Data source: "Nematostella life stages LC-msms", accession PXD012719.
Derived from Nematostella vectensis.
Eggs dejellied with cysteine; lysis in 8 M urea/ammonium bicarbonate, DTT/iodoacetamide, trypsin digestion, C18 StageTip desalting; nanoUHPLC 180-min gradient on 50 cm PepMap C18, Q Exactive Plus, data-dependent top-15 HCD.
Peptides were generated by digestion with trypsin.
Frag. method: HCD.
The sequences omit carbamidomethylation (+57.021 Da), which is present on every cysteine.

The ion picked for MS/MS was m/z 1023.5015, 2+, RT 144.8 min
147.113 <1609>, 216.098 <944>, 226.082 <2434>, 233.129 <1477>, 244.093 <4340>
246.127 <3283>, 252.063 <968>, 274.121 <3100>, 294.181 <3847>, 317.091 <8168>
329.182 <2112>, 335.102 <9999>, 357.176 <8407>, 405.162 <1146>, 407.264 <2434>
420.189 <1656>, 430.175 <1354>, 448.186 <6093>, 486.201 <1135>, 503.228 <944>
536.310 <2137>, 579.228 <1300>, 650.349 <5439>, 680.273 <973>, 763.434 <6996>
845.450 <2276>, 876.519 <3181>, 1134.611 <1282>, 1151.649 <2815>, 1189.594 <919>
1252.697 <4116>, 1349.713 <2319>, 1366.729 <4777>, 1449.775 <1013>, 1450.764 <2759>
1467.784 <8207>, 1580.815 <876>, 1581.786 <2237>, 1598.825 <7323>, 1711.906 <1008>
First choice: SSCIMTNTQFILNELFK (0.99)
Molecular formula: C90H144N22O28S2 | Error: -3.8 ppm | Matched intensity: 92% | Cleavages seen: 13 of 16 | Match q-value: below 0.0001 | Precursor neutral mass: 2044.988 Da
Explained peaks: 147.11 y1, 216.10 internal TN, 226.08 internal NE-H2O, 244.09 internal NE, 246.13 internal CI-CO, 274.12 internal CI, 294.18 y2, 317.09 b3-H2O, 335.10 b3, 357.18 internal LNE, 405.16 internal CIM, 407.26 y3, 420.19 a4, 430.18 b4-H2O, 448.19 b4, 536.31 y4, 579.23 b5, 650.35 y5, 680.27 b6, 763.43 y6, 876.52 y7, 1134.61 y9-NH3, 1151.65 y9, 1252.70 y10, 1349.71 y11-NH3, 1366.73 y11, 1449.78 y12-H2O, 1450.76 y12-NH3, 1467.78 y12, 1580.82 y13-H2O, 1581.79 y13-NH3, 1598.83 y13, 1711.91 y14